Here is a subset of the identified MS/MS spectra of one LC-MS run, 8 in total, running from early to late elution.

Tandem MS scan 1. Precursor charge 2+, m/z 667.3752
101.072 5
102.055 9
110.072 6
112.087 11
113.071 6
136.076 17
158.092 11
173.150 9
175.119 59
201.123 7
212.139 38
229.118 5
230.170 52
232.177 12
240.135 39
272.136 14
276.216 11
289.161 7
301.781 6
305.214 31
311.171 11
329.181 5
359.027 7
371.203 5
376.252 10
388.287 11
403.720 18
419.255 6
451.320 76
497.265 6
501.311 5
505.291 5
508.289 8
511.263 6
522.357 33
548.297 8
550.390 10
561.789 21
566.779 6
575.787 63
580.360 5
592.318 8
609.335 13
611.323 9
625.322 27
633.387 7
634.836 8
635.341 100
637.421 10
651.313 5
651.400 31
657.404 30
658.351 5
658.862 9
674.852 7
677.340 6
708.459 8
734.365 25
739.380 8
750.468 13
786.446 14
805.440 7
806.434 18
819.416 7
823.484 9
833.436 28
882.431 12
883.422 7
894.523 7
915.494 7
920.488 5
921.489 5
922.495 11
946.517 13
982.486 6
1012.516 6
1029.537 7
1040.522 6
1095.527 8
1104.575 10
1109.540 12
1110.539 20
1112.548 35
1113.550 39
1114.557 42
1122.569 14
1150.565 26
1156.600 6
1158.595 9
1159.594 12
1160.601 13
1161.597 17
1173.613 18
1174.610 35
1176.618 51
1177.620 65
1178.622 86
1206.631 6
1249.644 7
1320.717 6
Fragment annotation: y1 = 175.12; y2 = 289.16; y4 = 501.31; y6 = 657.40; y7 = 786.45; y8 = 915.49; b1 = 419.26; b2 = 548.30; b3 = 677.34; b4 = 734.37; b5 = 833.44; b6 = 946.52; y1-NH3 = 158.09; y2-NH3 = 272.14; y3-NH3 = 371.20; a5 = 805.44; prec-NH3++ = 658.86; imm E = 102.06; imm R-NH3 = 112.09; cleaved tag = 305.21
Ranking:
1. [TMTpro]-NEEGVIVNR (probable)
Modified residues: a TMTpro tag on the N-terminus
Elemental formula: C50[13C]7H97N15[15N]2O19
Residues whose order the peaks leave open: none

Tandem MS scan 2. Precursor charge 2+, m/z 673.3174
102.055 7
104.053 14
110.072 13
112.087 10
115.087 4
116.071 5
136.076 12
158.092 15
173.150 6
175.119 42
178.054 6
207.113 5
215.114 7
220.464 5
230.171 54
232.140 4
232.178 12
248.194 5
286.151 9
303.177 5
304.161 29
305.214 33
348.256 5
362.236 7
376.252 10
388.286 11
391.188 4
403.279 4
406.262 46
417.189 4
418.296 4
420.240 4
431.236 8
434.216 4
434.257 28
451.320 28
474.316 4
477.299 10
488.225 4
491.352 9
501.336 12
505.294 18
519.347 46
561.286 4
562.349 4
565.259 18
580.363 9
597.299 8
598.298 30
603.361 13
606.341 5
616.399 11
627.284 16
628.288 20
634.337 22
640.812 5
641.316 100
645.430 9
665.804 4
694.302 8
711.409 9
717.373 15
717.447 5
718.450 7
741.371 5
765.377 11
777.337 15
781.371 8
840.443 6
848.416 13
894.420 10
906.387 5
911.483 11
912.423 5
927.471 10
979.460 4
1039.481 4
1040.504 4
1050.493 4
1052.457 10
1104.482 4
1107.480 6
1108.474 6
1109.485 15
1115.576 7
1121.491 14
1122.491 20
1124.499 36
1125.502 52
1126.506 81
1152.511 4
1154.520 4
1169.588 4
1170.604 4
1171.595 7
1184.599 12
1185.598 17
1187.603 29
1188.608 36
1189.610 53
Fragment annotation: y1 = 175.12; y2 = 232.14; y3 = 303.18; y4 = 434.22; y5 = 565.26; y6 = 694.30; b1 = 376.25; b2 = 505.29; b4 = 781.37; y1-NH3 = 158.09; y2-NH3 = 215.11; y3-NH3 = 286.15; y4-NH3 = 417.19; y7-CH4SO = 777.34; y8-CH4SO = 906.39; b4-CH4SO = 717.37; b5-CH4SO = 848.42; b6-CH4SO = 979.46; b7-CH4SO = 1050.49; a1 = 348.26; a2 = 477.30; prec-CH4SO++ = 641.32; imm E = 102.06; imm M = 104.05; imm R-NH3 = 112.09; cleaved tag = 305.21
Ranking:
1. [TMTpro]-AEM[Oxidation]EMMAGR (probable)
Modified residues: a TMTpro tag on the N-terminus and oxidation on M3
Elemental formula: C47[13C]7H93N13[15N]2O18S3
Residues whose order the peaks leave open: none

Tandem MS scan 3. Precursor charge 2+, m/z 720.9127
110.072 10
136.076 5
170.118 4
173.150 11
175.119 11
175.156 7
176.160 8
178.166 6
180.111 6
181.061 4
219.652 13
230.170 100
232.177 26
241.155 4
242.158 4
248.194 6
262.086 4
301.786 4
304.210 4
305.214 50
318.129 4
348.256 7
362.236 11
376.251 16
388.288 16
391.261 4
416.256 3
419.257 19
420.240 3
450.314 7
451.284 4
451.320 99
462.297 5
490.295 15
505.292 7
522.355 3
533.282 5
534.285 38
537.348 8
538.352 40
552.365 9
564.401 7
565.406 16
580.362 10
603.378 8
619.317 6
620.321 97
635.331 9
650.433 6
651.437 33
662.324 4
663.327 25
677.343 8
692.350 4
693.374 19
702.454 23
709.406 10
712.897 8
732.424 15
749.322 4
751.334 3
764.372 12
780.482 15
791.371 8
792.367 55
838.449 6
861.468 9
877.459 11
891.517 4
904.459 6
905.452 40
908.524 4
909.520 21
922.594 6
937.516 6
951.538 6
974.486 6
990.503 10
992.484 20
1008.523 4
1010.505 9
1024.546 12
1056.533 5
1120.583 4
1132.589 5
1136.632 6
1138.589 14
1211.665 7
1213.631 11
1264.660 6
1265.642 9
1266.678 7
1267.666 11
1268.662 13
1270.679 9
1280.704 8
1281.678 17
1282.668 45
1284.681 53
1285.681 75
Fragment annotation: y1 = 451.32; y2 = 580.36; y3 = 709.41; y4 = 838.45; y5 = 951.54; b1 = 362.24; b2 = 490.30; b3 = 603.38; b4 = 732.42; b5 = 861.47; b6 = 990.50; a2 = 462.30; cleaved tag = 305.21
Ranking:
1. [TMTpro]-GQLEEEK[TMTpro] (probable)
Modified residues: a TMTpro tag on the N-terminus and a TMTpro tag on K7
Elemental formula: C50[13C]14H107N11[15N]4O21
Residues whose order the peaks leave open: none
Another precursor seems to contribute: [TMTpro]-NDEELSK[TMTpro]/2 at m/z 721.90, with b2 = 534.29; y2 = 538.35; y3 = 651.44; b3 = 663.33; y4 = 780.48; b4 = 792.37; b5 = 905.45; y5 = 909.52; b6 = 992.48; y6 = 1024.55

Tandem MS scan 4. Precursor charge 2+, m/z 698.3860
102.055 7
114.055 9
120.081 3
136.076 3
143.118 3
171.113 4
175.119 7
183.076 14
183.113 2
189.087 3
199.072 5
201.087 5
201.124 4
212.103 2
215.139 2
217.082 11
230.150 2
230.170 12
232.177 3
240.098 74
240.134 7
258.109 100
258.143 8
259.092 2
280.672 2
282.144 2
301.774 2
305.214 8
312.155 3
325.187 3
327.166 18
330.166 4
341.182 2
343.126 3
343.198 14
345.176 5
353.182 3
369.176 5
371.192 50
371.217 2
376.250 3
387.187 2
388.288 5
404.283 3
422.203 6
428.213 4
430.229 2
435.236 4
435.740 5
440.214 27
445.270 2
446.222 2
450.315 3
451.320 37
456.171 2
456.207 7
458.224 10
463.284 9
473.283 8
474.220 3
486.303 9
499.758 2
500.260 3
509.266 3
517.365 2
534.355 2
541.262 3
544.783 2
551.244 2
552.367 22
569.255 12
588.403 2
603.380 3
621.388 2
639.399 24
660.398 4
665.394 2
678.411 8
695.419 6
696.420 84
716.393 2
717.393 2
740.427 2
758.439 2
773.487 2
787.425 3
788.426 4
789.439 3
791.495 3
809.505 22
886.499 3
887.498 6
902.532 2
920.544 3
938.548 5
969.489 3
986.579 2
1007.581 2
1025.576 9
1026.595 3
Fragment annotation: y1 = 451.32; y2 = 552.37; y3 = 639.40; y4 = 696.42; y5 = 809.51; y6 = 938.55; y7 = 1025.58; b1 = 114.06; b2 = 201.09; b3 = 258.11; b4 = 371.19; b5 = 458.22; y2-H2O = 534.36; y3-H2O = 621.39; y4-H2O = 678.41; y5-H2O = 791.50; y6-H2O = 920.54; b2-H2O = 183.08; b3-H2O = 240.10; b4-H2O = 353.18; b5-H2O = 440.21; b6-H2O = 569.26; a4 = 343.20; a5 = 430.23; internal-GL-CO = 143.12; internal-GL = 171.11; internal-LS-H2O = 183.11; internal-ST = 189.09; internal-SE-H2O = 199.07; internal-LS = 201.12; internal-SE = 217.08; internal-SGL-H2O = 240.13; internal-SGL = 258.14; internal-LSE-H2O = 312.16; internal-LSE = 330.17; internal-SGLS = 345.18; internal-GLSE = 387.19; imm E = 102.06; cleaved tag = 305.21
Ranking:
1. [Acetyl]-ASGLSEIGSTK[TMTpro] (confident)
Modified residues: acetylation on the N-terminus and a TMTpro tag on K11
Elemental formula: C53[13C]7H103N13[15N]2O22
Taxon: Arabidopsis thaliana
Residues whose order the peaks leave open: none

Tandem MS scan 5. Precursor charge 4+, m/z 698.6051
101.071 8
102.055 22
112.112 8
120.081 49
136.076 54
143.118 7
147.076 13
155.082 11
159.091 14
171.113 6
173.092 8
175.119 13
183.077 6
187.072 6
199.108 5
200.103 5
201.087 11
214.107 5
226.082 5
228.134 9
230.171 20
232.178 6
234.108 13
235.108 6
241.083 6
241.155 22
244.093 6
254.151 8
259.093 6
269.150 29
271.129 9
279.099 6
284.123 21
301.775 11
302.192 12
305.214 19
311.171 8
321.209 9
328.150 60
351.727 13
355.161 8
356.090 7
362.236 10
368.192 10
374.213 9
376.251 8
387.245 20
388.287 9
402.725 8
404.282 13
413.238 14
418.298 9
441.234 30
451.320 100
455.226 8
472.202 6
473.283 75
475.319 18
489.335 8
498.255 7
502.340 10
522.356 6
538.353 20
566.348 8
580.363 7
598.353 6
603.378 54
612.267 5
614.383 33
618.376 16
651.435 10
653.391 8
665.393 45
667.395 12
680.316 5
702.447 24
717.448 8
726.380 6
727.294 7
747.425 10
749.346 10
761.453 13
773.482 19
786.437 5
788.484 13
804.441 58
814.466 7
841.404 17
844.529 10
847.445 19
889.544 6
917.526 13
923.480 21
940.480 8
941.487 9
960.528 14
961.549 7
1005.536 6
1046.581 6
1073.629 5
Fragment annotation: y1 = 451.32; y2 = 614.38; y3 = 761.45; b1 = 362.24; b2 = 475.32; b3 = 603.38; b4 = 702.45; b5 = 773.48; b6 = 844.53; internal-PGE = 284.12; internal-PGEA = 355.16; internal-PGEAQE = 612.27; imm Q = 101.07; imm E = 102.06; imm F = 120.08; imm Y = 136.08; cleaved tag = 305.21
Ranking:
1. [TMTpro]-GLQVAAEEDSPGEAQEDFYK[TMTpro] (confident)
Modified residues: a TMTpro tag on the N-terminus and a TMTpro tag on K20
Elemental formula: C110[13C]14H189N25[15N]4O43
Residues whose order the peaks leave open: E7-D17

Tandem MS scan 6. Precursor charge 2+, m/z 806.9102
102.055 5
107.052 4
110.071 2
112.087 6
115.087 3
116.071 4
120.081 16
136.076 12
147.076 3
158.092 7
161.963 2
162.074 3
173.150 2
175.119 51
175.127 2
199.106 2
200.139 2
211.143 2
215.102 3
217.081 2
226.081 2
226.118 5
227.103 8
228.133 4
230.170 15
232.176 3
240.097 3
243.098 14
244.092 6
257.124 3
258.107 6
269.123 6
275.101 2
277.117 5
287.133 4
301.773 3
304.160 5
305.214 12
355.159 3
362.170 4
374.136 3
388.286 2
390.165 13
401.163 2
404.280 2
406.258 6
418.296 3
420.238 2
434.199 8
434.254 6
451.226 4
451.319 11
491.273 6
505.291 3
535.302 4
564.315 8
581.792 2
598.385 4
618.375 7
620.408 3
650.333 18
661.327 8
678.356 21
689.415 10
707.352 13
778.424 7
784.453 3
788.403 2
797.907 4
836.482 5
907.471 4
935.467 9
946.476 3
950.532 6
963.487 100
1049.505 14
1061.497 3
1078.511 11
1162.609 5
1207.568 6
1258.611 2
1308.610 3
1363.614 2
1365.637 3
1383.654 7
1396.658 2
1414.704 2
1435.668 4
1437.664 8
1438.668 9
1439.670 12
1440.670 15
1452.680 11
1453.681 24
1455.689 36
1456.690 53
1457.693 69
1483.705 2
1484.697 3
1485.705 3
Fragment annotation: y1 = 175.12; y2 = 304.16; y3 = 451.23; y4 = 564.32; y5 = 678.36; y8 = 963.49; y9 = 1078.51; y10 = 1207.57; b1 = 406.26; b2 = 535.30; b3 = 650.33; b4 = 707.35; b6 = 935.47; b7 = 1049.51; b8 = 1162.61; y1-NH3 = 158.09; y2-NH3 = 287.13; y3-NH3 = 434.20; y5-NH3 = 661.33; y8-NH3 = 946.48; y9-NH3 = 1061.50; b5-H2O = 788.40; a6 = 907.47; prec-H2O++ = 797.91; internal-EDGV = 401.16; imm E = 102.06; imm R-NH3 = 112.09; imm F = 120.08; cleaved tag = 305.21
Ranking:
1. [TMTpro]-TEDGVENLFER (confident)
Modified residues: a TMTpro tag on the N-terminus
Elemental formula: C63[13C]7H110N16[15N]2O25
Taxon: Arabidopsis thaliana
Residues whose order the peaks leave open: V5-E6

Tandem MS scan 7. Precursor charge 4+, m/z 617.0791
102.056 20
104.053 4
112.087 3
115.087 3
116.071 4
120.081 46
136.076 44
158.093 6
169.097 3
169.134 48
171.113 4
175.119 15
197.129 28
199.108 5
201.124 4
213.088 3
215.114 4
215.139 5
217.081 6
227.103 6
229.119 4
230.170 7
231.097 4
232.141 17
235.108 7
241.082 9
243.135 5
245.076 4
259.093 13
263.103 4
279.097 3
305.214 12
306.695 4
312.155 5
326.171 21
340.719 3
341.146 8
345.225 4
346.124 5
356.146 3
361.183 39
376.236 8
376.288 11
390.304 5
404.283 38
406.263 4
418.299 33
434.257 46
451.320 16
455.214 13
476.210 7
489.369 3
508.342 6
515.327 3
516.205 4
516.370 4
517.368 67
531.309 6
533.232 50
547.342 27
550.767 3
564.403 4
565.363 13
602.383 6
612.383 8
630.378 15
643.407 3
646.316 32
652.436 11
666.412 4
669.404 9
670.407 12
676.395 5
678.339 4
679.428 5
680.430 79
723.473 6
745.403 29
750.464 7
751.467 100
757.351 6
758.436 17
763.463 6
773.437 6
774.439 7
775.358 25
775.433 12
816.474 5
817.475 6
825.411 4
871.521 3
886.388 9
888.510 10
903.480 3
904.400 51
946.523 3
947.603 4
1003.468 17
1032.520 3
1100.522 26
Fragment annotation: y1 = 451.32; y2 = 508.34; y3 = 565.36; y4 = 666.41; y5 = 763.46; b1 = 418.30; b3 = 643.41; b4 = 758.44; b5 = 871.52; a1 = 390.30; imm E = 102.06; cleaved tag = 305.21
Ranking:
1. [TMTpro]-LPQDLSEEIEEDPTGGK[TMTpro] (probable)
Modified residues: a TMTpro tag on the N-terminus and a TMTpro tag on K17
Elemental formula: C94[13C]14H175N21[15N]4O39
Residues whose order the peaks leave open: P2-Q3, S6-D12
Another precursor seems to contribute: [TMTpro]-VLYAPVEEIGDEGR/3 at m/z 617.67, with y1 = 175.12; y2 = 232.14; y3 = 361.18; y4 = 476.21; b2 = 517.37; y5 = 533.23; y6 = 646.32; b3 = 680.43; b4 = 751.47; y7 = 775.36; y8 = 904.40; y9 = 1003.47; y10 = 1100.52

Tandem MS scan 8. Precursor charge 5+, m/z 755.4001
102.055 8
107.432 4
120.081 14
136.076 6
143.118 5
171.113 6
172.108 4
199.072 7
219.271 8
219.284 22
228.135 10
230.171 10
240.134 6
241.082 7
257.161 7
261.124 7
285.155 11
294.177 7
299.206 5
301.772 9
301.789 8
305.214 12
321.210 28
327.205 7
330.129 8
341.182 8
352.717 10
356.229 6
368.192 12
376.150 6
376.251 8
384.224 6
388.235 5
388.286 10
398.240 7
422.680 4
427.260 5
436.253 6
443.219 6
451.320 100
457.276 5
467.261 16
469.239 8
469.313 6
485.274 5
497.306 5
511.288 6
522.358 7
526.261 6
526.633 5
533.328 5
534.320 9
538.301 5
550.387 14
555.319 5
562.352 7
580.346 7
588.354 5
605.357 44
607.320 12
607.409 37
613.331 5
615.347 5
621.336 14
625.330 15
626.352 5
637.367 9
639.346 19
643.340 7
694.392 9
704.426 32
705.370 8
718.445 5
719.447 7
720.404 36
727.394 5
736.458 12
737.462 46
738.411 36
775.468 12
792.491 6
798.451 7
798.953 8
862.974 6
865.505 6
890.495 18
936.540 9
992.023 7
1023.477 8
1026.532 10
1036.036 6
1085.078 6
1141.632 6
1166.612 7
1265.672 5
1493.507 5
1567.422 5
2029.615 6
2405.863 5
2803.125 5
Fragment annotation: y1 = 451.32; y2 = 550.39; y3 = 607.41; y4 = 736.46; y5 = 865.51; y6 = 936.54; y9 = 1265.67; b1 = 376.25; b3 = 534.32; b4 = 605.36; b5 = 704.43; b6 = 775.47; b7 = 890.50; y4-H2O = 718.45; b15-NH3++ = 1026.53; internal-LGG = 228.14; internal-VLGG = 327.21; internal-VDD = 330.13; imm E = 102.06; cleaved tag = 305.21
Ranking:
1. [TMTpro]-AASAVADNGTK[TMTpro]EEESVLGGIVDDAEEGVK[TMTpro] (probable)
Modified residues: a TMTpro tag on the N-terminus, a TMTpro tag on K11 and a TMTpro tag on K29
Elemental formula: C142[13C]21H269N35[15N]6O59
Residues whose order the peaks leave open: A2-S3, N8-I20, V21-D23

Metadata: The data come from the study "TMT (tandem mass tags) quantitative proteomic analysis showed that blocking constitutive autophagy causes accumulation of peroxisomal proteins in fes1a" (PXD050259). organism=Arabidopsis thaliana. Recorded for this sample: material: seedlings; medium: MS solid medium. Proteolysis: trypsin. Instrument and fragmentation method: Q Exactive HF, HCD.